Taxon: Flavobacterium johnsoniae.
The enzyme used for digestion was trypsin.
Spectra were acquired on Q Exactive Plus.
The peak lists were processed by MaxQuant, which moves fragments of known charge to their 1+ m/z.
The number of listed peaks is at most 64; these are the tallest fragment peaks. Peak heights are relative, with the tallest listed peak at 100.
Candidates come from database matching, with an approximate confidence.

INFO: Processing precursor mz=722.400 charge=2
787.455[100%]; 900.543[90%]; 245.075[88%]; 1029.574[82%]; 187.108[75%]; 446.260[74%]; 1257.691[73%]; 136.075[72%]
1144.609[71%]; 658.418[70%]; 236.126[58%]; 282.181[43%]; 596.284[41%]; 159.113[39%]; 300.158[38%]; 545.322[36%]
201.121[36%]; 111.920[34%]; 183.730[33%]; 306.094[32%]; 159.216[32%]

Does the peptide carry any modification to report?
No, nothing to report.

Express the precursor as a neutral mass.
The neutral mass is 1442.785 Da, from (m/z − 1.00728) × 2.

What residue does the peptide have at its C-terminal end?
That is lysine (K).

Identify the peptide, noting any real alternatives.
VSLDELELVEAVK
Reliability: 99%

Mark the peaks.
ion	m/z
y4	446.260
y5	545.322
y6	658.418
y7	787.455
y8	900.543
y9	1029.574
y10	1144.609
y11	1257.691
b2	187.108
b3-H2O	282.181
a2	159.113
int. SL	201.121
int. DE	245.075

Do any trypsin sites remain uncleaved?
Zero missed sites.

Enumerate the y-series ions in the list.
y4, y5, y6, y7, y8, y9, y10 and y11.

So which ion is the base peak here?
mz=787.455; ion=y7; description=the last 7 residues (ELVEAVK), charge 1+